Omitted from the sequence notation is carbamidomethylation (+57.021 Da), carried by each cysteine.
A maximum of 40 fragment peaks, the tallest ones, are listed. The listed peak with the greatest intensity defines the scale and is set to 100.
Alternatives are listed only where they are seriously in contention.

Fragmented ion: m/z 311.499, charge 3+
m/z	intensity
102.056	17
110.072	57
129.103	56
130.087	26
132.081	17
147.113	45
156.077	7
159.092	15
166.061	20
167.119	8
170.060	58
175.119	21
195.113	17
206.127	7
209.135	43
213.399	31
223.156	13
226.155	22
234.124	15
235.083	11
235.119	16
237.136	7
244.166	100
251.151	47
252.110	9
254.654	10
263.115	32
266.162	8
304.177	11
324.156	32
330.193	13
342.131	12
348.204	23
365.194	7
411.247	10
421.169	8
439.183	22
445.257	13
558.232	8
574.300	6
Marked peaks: y1 +K at 147.113; y2 +P at 244.166; b2 +LH at 251.151; b3 +P at 348.204; b4 +P at 445.257; b5 +E at 574.300; y1-18 at 129.103; y1-17 at 130.087; y2-18 at 226.155; b3-18 at 330.193; a2 at 223.156; internal-PPE at 324.156; internal-PED at 342.131; internal-PPED at 439.183; imm E at 102.056; imm H at 110.072
Peptide: LHPPEDPK [99%]
Molecular formula: C42H65N11O13 | Backbone bonds with an ion: 6 of 7 | Neutral mass: 931.475 Da | Stretches of unproven order: L1-H2

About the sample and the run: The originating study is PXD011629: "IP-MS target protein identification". The sample: material: SDS-PAGE gel band of immunoprecipitate; treatment: immunoprecipitation with monoclonal antibody; extract: antibody pull-down, in-gel digest. Proteins were proteolysed with trypsin. Dissociation method: HCD.